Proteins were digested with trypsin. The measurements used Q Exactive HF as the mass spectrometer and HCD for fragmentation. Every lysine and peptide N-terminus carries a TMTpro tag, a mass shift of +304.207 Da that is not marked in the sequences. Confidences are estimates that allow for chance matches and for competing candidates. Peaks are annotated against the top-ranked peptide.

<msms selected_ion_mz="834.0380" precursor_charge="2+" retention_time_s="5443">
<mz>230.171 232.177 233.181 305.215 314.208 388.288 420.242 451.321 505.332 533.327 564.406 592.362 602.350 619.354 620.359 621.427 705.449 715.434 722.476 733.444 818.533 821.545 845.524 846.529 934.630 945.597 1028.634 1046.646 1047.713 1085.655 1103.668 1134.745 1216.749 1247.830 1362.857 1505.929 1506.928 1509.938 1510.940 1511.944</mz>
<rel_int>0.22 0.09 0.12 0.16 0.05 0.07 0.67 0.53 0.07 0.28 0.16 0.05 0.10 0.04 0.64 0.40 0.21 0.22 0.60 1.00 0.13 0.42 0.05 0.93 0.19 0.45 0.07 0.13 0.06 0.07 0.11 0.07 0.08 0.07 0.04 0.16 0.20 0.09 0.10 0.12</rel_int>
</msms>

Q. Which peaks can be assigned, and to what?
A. {"y1": 451.321, "y2": 564.406, "y3": 621.427, "y4": 722.476, "y5": 821.545, "y6": 934.630, "y7": 1047.713, "y8": 1134.745, "y9": 1247.830, "b1": 420.242, "b2": 533.327, "b3": 620.359, "b4": 733.444, "b5": 846.529, "b6": 945.597, "b7": 1046.646, "b8": 1103.668, "b9": 1216.749, "y4-17": 705.449, "b3-18": 602.350, "b4-18": 715.434, "b7-18": 1028.634, "b8-18": 1085.655, "a2": 505.332, "a3": 592.362, "a5": 818.533, "internal LSL": 314.208, "tag ion": 305.215}

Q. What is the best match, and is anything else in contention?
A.
  DLSLIVTGLK - 0.99

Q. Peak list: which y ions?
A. y1, y2, y3, y4, y5, y6, y7, y8 and y9.

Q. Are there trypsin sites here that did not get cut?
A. Zero missed sites.

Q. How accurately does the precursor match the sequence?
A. A theoretical m/z of 834.0336 puts the error at +5.3 ppm.

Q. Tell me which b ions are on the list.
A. b1, b2, b3, b4, b5, b6, b7, b8 and b9.